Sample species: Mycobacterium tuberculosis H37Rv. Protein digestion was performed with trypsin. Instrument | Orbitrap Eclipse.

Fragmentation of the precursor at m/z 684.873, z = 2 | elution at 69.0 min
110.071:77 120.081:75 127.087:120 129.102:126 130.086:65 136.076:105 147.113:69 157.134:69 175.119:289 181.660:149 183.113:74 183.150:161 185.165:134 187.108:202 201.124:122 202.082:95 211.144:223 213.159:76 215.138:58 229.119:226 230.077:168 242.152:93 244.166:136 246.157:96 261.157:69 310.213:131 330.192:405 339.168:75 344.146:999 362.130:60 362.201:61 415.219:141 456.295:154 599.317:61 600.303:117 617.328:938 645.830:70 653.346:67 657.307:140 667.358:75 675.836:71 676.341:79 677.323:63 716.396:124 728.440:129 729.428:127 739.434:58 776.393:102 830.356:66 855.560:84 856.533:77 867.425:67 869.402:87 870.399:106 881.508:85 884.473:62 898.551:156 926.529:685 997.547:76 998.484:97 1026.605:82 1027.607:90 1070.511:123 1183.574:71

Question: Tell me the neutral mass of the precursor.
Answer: 1367.731 Da, calculated as (m/z − 1.00728) × 2.

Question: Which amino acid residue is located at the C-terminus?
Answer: Lysine (K).

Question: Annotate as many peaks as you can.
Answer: 147.113 [y1], 261.157 [y2], 362.201 [y3], 617.328 [y6], 716.396 [y7], 926.529 [y9], 229.119 [b2], 344.146 [b3], 653.346 [b6], 129.102 [y1-H2O], 130.086 [y1-NH3], 599.317 [y6-H2O], 600.303 [y6-NH3], 201.124 [a2], 310.213 [internal-VPL]

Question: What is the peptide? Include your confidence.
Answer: LDDVPLVPASTNK
Confidence in the match: very strong, 99%

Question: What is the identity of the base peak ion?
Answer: Peak at m/z 344.146, assigned b3: the first 3 residues (LDD), charge 1+.

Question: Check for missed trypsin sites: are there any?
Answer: None present.

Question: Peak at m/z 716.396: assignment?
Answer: m/z 716.396 corresponds to y7, i.e. the last 7 residues (VPASTNK), charge 1+.